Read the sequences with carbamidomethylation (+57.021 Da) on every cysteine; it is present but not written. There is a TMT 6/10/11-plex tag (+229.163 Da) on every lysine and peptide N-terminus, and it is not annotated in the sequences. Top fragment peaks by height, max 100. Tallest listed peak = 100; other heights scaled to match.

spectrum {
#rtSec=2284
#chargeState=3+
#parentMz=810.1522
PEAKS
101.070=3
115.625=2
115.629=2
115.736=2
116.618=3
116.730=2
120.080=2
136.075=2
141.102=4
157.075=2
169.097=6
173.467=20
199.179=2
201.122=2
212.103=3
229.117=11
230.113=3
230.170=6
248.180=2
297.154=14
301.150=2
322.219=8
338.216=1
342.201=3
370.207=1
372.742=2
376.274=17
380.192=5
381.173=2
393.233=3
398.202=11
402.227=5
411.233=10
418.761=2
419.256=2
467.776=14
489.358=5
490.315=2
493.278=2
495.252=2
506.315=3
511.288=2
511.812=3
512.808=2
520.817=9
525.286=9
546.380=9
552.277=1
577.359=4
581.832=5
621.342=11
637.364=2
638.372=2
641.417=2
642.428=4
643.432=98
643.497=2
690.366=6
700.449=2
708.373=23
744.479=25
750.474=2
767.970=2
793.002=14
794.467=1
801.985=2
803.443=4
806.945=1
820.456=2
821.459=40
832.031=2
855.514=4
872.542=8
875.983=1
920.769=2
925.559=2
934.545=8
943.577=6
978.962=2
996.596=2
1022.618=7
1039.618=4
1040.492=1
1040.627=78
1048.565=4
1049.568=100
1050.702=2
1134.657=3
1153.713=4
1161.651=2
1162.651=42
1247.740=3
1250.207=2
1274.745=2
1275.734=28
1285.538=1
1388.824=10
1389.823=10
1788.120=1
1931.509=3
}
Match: YIDSILDLLLPAQTPGIK (confidence 99%)
Mods: only the fixed ones; Formula: C108[13C]8H192N22[15N]2O31; Precursor error: -1.9 ppm; Matched intensity: 79%; Bonds covered: 17 of 17; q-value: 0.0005; Species: Chaetomium thermophilum; Observed mass: 2427.435 Da
Matched peaks:
376.274 y1
489.358 y2
546.380 y3
643.432 y4
322.219 y4++
744.479 y5
372.742 y5++
872.542 y6
943.577 y7
1040.627 y8
520.817 y8++
1153.713 y9
577.359 y9++
393.233 b1
506.315 b2
621.342 b3
708.373 b4
821.459 b5
934.545 b6
1049.568 b7
1162.651 b8
1275.734 b9
1388.824 b10
855.514 y6-NH3
925.559 y7-H2O
1022.618 y8-H2O
511.812 y8-H2O++
690.366 b4-H2O
803.443 b5-H2O
1134.657 a8
1247.740 a9
141.102 PA-CO internal
169.097 PA internal
201.122 SI internal
212.103 QT-H2O internal
229.117 ID internal
230.113 QT internal
297.154 PAQ internal
301.150 AQT internal
342.201 ILD internal
398.202 PAQT internal
495.252 PAQTP internal
552.277 PAQTPG internal
101.070 Q immonium
136.075 Y immonium
230.170 whole tag
1389.823 b10 iso1

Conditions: Sample: Thermochaetoides thermophila. Sample conditions: strain: CGMCC 3.17990; material: mycelium; medium: CCM medium; time: 3 days growth; temperature: 30, 50 and 55 °C mixed in one TMT set; fraction: 5. The digest was prepared with trypsin. Acquisition details: instrument Q Exactive Plus, fragmentation HCD.